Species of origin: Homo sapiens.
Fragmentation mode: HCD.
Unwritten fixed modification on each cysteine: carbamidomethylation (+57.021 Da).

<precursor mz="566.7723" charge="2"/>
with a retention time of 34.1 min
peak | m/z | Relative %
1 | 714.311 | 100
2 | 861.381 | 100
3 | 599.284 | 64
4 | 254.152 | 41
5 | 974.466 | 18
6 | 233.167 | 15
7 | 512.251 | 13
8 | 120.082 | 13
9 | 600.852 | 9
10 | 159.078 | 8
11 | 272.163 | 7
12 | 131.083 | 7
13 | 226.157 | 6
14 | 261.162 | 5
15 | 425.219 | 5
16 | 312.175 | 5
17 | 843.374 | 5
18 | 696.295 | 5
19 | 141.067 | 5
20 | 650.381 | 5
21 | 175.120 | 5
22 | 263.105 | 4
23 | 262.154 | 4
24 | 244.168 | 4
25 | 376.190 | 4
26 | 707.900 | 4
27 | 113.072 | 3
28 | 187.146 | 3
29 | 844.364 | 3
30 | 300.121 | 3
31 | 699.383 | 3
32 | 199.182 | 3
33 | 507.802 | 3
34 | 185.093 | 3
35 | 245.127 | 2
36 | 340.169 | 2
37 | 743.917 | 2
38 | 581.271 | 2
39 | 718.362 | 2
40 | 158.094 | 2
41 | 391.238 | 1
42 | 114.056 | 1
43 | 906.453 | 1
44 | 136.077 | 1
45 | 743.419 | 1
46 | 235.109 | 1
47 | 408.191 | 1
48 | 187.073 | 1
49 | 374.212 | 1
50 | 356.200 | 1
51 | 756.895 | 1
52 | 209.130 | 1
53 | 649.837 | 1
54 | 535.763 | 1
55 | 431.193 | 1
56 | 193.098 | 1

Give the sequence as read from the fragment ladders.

With a charge of 2+, the precursor at m/z 566.7723 amounts to 1131.530 Da as a neutral molecule.

In the y series, reading runs from the C-terminus and begins at water plus a proton (19.018):
y1 175.120: +156.102 = R
y2 262.154: +87.034 = S
y3 425.219: +163.065 = Y
y4 512.251: +87.032 = S
y5 599.284: +87.033 = S
y6 714.311: +115.027 = D
y7 861.381: +147.070 = F
y8 974.466: +113.085 = L/I
Interval from the last y ion to the full peptide (MH+): 158.07 = perhaps A + S, or G + T (order unknown)

b-ion series, N-terminus onward, starting at 1.007 (a proton):
b2 159.078: +158.071 = perhaps A + S, or G + T (order unknown)
b3 272.163: +113.085 = L/I

That gives (158.071 Da)LFDSSYSR; these steps do not settle the rest. Mass does not tell L from I, so L stands for either.

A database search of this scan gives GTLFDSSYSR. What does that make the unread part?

The gap of 158.071 is GT, calculated 158.069.
The whole peptide comes to 1131.520 Da, against 1131.530 measured.

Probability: 0.99
Fragment ions: 120.082 = F immonium, 131.083 = a2, 136.077 = Y immonium, 141.067 = b2-18, 158.094 = y1-17, 159.078 = b2, 175.120 = y1, 233.167 = int LF-28, 235.109 = int FD-28, 244.168 = a3, 245.127 = y2-17, 254.152 = b3-18, 261.162 = int LF, 262.154 = y2, 263.105 = int FD, 272.163 = b3, 376.190 = int LFD, 408.191 = y3-17, 425.219 = y3, 431.193 = y7^2+, 512.251 = y4, 581.271 = y5-18, 599.284 = y5, 696.295 = y6-18, 714.311 = y6, 843.374 = y7-18, 861.381 = y7, 974.466 = y8